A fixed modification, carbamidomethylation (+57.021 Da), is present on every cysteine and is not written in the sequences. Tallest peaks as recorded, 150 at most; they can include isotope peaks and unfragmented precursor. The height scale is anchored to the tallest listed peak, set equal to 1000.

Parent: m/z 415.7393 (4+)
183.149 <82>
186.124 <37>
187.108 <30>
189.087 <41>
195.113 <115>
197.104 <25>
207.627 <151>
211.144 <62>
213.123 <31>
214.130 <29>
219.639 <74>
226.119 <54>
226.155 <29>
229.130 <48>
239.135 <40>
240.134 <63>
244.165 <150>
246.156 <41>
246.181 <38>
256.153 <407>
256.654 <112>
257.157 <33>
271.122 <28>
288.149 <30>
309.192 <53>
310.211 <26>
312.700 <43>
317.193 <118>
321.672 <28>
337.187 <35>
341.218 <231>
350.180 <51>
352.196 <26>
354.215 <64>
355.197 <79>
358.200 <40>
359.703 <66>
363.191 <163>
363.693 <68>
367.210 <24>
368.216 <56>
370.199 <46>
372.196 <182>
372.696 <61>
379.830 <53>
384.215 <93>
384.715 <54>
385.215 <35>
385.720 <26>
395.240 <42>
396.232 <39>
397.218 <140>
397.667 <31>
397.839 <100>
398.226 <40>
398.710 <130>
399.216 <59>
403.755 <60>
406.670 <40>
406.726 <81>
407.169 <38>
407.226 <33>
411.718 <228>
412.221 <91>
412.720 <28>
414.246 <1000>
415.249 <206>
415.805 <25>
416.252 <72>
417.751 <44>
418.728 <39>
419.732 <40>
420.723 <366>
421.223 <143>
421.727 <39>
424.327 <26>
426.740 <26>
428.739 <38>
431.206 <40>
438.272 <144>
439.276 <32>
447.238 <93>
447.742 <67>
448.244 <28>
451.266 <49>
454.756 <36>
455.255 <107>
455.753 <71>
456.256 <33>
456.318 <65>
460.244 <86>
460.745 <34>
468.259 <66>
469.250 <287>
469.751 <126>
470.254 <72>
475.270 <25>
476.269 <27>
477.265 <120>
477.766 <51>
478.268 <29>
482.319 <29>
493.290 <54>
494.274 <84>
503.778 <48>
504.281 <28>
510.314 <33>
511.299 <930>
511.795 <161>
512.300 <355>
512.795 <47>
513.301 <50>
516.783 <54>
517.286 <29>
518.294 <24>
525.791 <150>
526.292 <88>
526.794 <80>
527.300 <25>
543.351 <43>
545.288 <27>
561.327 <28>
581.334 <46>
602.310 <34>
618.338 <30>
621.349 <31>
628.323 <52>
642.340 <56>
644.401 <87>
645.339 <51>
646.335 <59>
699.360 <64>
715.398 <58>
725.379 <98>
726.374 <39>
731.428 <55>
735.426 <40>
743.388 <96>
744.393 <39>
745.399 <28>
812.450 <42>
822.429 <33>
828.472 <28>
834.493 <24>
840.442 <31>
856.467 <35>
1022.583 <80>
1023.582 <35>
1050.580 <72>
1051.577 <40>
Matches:
1. MRKETPPPLVPPAAR [0.99]
Modifications: none
Chemical formula: C74H126N22O19S
Theoretical neutral mass: 1658.9290 Da
Error: -0.6 ppm
Explained intensity: 60%
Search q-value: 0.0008
From protein: Methylosome protein WDR77 (WDR77, Q9BQA1)
Species: Homo sapiens
Measured neutral mass: 1658.928 Da
Order taken from the database: M1-R2, K3-E4, A14-R15
Identified fragments: 183.149 is PL-CO internal, 195.113 is PP internal, 207.627 is y4^2, 211.144 is PL internal, 229.130 is y2-NH3, 240.134 is PAA internal, 246.156 is y2, 256.153 is y5^2, 256.654 is y5^2 iso1, 257.157 is y5^2 iso2, 271.122 is b2-NH3, 288.149 is b2, 310.211 is PLV internal, 317.193 is y3, 337.187 is PPAA internal, 363.191 is b6-H2O^2, 363.693 is b6-H2O^2 iso1, 372.196 is b6^2, 372.696 is b6^2 iso1, 397.218 is y4-NH3, 411.718 is b7-H2O^2, 412.221 is b7-H2O^2 iso1, 412.720 is b7-H2O^2 iso2, 414.246 is RKE internal, 415.249 is RKE internal iso1, 416.252 is RKE internal iso2, 420.723 is b7^2, 421.223 is b7^2 iso1, 421.727 is b7^2 iso2, 460.244 is b8-H2O^2, 460.745 is b8-H2O^2 iso1, 469.250 is b8^2, 469.751 is b8^2 iso1, 470.254 is b8^2 iso2, 494.274 is y5-NH3, 511.299 is y5, 512.300 is y5 iso1, 513.301 is y5 iso2, 516.783 is b9-H2O^2, 517.286 is b9-H2O^2 iso1, 525.791 is b9^2, 526.292 is b9^2 iso1, 526.794 is b9^2 iso2, 527.300 is b9^2 iso3, 545.288 is b4, 618.338 is a5, 628.323 is b5-H2O, 646.335 is b5, 725.379 is b6-H2O, 743.388 is b6, 744.393 is b6 iso1, 745.399 is b6 iso2, 812.450 is a7, 822.429 is b7-H2O, 840.442 is b7, 1022.583 is a9, 1023.582 is a9 iso1, 1050.580 is b9, 1051.577 is b9 iso1

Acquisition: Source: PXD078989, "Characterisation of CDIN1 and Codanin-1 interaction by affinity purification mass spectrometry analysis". This one is from Homo sapiens. Sample details: strain: HUDEP-2. Digestion protease: trypsin. These are HCD spectra acquired on Q Exactive.